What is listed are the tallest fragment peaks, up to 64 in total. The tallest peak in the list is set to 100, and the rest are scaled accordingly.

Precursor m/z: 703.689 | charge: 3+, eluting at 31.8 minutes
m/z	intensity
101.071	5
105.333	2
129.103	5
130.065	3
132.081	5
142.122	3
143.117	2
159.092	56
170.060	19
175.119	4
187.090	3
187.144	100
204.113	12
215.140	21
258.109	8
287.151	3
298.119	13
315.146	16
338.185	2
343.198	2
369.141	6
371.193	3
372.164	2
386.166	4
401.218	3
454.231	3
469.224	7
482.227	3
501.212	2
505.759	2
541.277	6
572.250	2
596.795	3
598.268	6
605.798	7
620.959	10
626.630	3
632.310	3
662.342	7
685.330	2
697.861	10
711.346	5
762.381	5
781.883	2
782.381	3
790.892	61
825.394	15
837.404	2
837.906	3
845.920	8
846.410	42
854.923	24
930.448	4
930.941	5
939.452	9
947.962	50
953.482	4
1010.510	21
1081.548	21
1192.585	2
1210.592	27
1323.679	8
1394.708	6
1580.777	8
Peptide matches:
1. TIWQGEAIEAGKNLEMYR - very strong, 99%
PTMs: none
Bond coverage: 16 of 17
Taxon: Methanococcus maripaludis
Peaks accounted for: imm(Q) = 101.071, imm(W) = 159.092, y1 = 175.119, a2 = 187.144, b2 = 215.140, int. GEA = 258.109, int. WQ-CO = 287.151, int. WQ = 315.146, y2 = 338.185, int. GEAI = 371.193, int. QGEA = 386.166, b3 = 401.218, y3 = 469.224, int. WQGE = 501.212, y8(2+) = 505.759, y9(2+) = 541.277, y10-H2O(2+) = 596.795, y4 = 598.268, y10(2+) = 605.798, y16(3+) = 632.310, y11(2+) = 662.342, y12(2+) = 697.861, y5 = 711.346, y13(2+) = 762.381, y14-H2O(2+) = 781.883, y14-NH3(2+) = 782.381, y14(2+) = 790.892, y6 = 825.394, y15-H2O(2+) = 845.920, y15-NH3(2+) = 846.410, y15(2+) = 854.923, y16-NH3(2+) = 939.452, y16(2+) = 947.962, y7 = 953.482, y8 = 1010.510, y9 = 1081.548, y10-H2O = 1192.585, y10 = 1210.592, y11 = 1323.679, y12 = 1394.708, y14 = 1580.777

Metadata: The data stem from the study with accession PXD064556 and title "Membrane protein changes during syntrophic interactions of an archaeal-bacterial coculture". Species listed for the study: Nitratidesulfovibrio vulgaris str. Hildenborough and Methanococcus maripaludis S2. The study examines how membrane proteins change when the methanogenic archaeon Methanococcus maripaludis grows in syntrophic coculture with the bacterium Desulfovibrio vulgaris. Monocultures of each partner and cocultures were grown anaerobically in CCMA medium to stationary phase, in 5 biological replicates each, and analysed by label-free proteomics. Sample conditions: treatment: monoculture; material: whole cells; medium: CCMA medium, anaerobic, 37 °C; time: stationary phase. Digest: trypsin. Data were collected with HCD fragmentation on Orbitrap Exploris 480.